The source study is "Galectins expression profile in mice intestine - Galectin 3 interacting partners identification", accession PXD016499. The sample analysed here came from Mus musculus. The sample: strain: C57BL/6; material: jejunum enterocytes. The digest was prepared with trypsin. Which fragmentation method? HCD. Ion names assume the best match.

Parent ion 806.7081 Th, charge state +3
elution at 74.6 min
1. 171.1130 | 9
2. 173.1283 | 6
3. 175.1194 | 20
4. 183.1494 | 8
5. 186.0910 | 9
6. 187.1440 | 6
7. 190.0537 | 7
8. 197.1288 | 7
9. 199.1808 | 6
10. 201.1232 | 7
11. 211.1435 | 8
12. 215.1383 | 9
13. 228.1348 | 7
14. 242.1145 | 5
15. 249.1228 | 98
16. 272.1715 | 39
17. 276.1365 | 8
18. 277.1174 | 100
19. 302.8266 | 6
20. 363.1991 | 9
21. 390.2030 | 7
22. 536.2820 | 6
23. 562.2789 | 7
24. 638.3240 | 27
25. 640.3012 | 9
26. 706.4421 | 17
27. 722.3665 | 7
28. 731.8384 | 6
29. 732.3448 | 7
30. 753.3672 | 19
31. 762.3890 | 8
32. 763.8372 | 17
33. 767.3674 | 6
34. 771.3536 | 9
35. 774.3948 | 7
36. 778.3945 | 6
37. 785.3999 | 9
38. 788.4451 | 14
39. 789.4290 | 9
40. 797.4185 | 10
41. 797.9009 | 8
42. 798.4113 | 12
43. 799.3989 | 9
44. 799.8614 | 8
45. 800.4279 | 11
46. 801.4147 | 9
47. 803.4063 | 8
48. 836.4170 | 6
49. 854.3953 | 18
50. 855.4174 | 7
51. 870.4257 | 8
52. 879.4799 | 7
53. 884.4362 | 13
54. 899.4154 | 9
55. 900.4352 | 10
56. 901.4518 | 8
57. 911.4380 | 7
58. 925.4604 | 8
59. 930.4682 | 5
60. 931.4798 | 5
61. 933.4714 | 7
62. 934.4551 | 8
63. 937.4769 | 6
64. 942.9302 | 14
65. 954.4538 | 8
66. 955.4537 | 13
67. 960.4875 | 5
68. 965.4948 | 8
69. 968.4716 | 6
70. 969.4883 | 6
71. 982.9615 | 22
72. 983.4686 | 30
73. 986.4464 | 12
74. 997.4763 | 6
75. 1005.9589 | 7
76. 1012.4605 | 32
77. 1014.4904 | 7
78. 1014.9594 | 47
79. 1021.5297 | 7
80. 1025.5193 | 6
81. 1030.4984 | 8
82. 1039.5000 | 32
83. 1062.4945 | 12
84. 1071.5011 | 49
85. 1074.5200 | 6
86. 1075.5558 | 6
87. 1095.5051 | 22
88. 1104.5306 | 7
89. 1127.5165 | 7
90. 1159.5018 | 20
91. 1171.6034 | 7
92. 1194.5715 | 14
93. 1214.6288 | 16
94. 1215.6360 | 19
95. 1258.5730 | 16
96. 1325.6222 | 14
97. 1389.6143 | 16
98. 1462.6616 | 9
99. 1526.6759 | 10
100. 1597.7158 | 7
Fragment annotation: 175.12 = y1 +R | 363.20 = y3 +ST | 638.32 = y5 +QF | 854.40 = y7 +TD | 955.45 = y8 +T | 1012.46 = y9 +G | 1159.50 = y10 +M[Oxidation] | 1258.57 = y11 +V | 1389.61 = y12 +M | 1526.68 = y13 +H | 763.84 = y13^2 | 1597.72 = y14 +A | 899.42 = y16^2 +SI | 942.93 = y17^2 +S | 986.45 = y18^2 +S | 1014.96 = y19^2 +G | 1071.50 = y20^2 +L | 277.12 = b2 +FE | 390.20 = b3 +L | 732.34 = b14^2 | 1095.51 = y10-CH4SO | 1194.57 = y11-CH4SO | 1325.62 = y12-CH4SO | 731.84 = y13-CH4SO^2 | 954.45 = y18-CH4SO^2 | 982.96 = y19-CH4SO^2 | 1005.96 = y19-H2O^2 | 1039.50 = y20-CH4SO^2 | 1062.49 = y20-H2O^2 | 1127.52 = y21-NH3^2 | 249.12 = a2 | 171.11 = int. LG | 173.13 = int. SI-CO | 201.12 = int. SI | 276.14 = int. QF | 983.47 = y19-CH4SO^2 iso1
Potential peptides:
1. FELGSSSIAHMVM[Oxidation]GTTDQFSTR (99%)
Theoretical neutral mass: 2417.0991 Da; Matched intensity: 57%; Cleavages seen: 16 of 21; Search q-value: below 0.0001; Source protein: Endoplasmic reticulum aminopeptidase 1 (Erap1, Q9EQH2); Residues: 853-874; Precursor neutral mass: 2417.102 Da; Residues whose order the peaks leave open: F1-E2, S7-I8, T16-D17, Q18-F19, S20-T21